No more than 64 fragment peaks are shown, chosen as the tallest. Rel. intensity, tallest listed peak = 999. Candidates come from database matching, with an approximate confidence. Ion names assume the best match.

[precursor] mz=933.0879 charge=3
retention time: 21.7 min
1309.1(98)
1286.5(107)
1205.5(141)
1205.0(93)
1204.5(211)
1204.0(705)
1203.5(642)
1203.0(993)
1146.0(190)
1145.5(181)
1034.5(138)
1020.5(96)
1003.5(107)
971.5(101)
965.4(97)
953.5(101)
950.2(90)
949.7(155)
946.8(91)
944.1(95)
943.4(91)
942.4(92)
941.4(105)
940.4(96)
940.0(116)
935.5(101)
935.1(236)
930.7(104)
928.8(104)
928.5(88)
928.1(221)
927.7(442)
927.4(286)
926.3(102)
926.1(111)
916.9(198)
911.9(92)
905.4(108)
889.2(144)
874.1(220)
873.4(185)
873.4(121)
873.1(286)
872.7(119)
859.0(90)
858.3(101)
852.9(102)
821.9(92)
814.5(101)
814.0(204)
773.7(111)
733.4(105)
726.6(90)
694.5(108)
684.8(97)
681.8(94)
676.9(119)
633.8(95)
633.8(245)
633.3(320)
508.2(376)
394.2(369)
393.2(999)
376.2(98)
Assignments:
376.2 → y3-NH3
393.2 → y3
394.2 → y3 iso1
508.2 → y4
633.3 → b11++
681.8 → b12++
852.9 → b15++
858.3 → y23+++
905.4 → b8-H2O
916.9 → b16++
927.4 → precursor-H2O+++
965.4 → y9
1020.5 → b9-H2O
1145.5 → b21++
1203.0 → b22++
1286.5 → y23++
Sequence: KPSDEHKTDLNPDNLQGGDDLDPNY, 90%
Modified residues: none; Monoisotopic mass: 2796.2475 Da; Precursor error: -2.0 ppm; Explained intensity: 37%; Backbone bonds with an ion: 7 of 24; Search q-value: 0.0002; Protein: Creatine kinase B-type (CKB, P12277); Residues the ladder does not order: K1-P2, S3-N11, D13-L15, G17-L21, P23-Y25

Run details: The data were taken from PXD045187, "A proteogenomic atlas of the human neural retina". organism=Homo sapiens. The peptides result from digestion with chymotrypsin. The experiment used timsTOF Pro 2 as its mass spectrometer. Expect fragment mass errors of up to 0.5 m/z.